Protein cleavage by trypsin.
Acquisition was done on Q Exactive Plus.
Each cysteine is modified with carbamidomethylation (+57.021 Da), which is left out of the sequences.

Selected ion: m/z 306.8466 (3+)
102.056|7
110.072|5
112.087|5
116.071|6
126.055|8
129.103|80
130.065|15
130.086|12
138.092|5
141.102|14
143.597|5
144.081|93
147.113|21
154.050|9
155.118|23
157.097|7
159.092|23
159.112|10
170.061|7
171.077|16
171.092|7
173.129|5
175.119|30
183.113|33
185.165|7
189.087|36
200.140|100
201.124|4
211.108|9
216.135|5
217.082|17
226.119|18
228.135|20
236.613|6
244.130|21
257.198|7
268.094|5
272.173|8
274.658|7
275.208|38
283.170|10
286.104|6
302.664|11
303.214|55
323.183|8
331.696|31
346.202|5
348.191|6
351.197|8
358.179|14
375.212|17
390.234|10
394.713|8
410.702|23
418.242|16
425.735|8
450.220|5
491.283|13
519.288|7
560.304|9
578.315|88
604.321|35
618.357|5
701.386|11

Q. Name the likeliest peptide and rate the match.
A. INISTDKK (0.99)

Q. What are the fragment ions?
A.
y1-H2O 129.103
y1-NH3 130.086
y1 147.113
a2 200.140
b2-NH3 211.108
b2 228.135
y2-H2O 257.198
y2 275.208
y6 2+ 346.202
y3 390.234
y7-NH3 2+ 394.713
y4 491.283
y5-H2O 560.304
y5 578.315

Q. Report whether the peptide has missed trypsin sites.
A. After K7; 1 in total.

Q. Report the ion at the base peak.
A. Peak m/z 200.140 -> a2: the first 2 residues (IN), charge 1+, minus CO.

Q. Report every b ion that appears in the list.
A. b2.